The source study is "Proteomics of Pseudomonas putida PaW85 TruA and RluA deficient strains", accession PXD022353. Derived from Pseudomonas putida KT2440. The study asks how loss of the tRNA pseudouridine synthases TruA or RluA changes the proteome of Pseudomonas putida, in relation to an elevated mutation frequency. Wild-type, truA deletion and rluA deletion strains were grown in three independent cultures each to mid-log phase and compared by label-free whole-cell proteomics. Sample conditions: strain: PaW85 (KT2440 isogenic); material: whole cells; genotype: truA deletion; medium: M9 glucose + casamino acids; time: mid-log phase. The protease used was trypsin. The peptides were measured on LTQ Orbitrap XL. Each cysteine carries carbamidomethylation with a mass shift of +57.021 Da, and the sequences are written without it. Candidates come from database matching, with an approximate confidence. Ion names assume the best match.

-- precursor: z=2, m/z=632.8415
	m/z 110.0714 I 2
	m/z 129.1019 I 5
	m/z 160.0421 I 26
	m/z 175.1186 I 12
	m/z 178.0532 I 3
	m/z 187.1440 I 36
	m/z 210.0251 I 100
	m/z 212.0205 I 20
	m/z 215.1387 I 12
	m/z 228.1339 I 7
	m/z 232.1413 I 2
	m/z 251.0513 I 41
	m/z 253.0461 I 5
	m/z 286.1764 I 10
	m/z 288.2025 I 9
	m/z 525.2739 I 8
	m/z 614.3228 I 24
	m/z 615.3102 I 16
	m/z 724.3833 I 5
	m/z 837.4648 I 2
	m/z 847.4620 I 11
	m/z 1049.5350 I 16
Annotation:
175.1186 → y1
232.1413 → y2
724.3833 → y6
837.4648 → y7
228.1339 → b2
110.0714 → imm H
Plausible peptides:
  LNEALNQHLGR (probable, 90%)
  TIAMGSTEGLKR selected as M+1 (outside chance, 5%)
Cleavages seen: 5 of 10
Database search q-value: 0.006
Organism: Pseudomonas putida
Observed mass: 1263.668 Da
Order not shown by the fragments: L1-N2, E3-A4, N6-L9